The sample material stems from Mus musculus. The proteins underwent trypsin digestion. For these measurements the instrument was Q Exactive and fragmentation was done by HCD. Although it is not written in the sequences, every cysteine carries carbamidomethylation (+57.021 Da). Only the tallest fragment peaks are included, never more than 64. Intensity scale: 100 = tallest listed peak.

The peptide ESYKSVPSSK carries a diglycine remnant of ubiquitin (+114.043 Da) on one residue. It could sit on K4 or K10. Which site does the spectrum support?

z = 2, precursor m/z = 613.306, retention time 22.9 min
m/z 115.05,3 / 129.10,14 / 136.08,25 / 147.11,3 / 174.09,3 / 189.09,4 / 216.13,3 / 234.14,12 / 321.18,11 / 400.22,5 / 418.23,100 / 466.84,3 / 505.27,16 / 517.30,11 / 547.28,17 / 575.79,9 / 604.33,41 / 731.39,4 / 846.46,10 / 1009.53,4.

The peptide is ESYK[GG]SVPSSK, with the modification on K4. With the modification on K4 there is a fit to y2 at 234.14, y4 at 418.23 and y6 at 604.33; with it on K10 there is not.

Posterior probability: 0.99
Labelled peaks:
- 418.23: y4
- 604.33: y6
- 136.08: Imm-Y
- 505.27: y8²⁺
- 129.10: y1-H2O
- 234.14: y2
- 321.18: y3
- 517.30: y5
- 846.46: y7
- 400.22: y4-H2O
- 189.09: a2
- 1009.53: y8
- 147.11: y1
- 216.13: y2-H2O